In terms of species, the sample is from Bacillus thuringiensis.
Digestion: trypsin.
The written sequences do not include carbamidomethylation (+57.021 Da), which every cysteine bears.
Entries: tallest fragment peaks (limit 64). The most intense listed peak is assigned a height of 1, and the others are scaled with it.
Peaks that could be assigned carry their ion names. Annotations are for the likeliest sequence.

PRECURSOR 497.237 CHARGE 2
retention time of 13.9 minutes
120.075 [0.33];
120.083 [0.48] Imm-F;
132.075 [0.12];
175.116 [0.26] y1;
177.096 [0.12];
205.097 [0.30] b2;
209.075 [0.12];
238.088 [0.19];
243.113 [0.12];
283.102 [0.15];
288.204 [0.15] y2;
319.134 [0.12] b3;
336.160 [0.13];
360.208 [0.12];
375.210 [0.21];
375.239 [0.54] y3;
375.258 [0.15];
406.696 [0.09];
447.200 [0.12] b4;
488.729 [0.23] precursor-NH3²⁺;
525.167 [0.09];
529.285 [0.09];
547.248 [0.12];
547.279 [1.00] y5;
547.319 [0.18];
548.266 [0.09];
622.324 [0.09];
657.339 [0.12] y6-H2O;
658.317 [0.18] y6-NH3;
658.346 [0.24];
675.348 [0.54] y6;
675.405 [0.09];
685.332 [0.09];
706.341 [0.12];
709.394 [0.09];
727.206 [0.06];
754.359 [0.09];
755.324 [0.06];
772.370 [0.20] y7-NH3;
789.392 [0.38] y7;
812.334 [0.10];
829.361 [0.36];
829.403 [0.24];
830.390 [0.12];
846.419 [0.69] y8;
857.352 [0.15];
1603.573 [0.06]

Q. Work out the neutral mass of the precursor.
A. M = (m/z − 1.00728) × 2 = 992.459 Da.

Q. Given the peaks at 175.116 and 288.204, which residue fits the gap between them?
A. The distance between the peaks is 113.088, which fits the residue mass of leucine or isoleucine (L/I), 113.084.

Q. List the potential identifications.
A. FGNQGDSLR
Reliability: 90%

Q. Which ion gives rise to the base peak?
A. The peak at m/z 547.279 is y5: the last 5 residues (GDSLR), charge 1+.

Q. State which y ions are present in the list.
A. y1, y2, y3, y5, y6, y7 and y8.

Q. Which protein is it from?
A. Pesticidal crystal protein Cry2Ad (cry2Ad, Q9RMG3), residues 516 to 524 (shared; other genes: 42).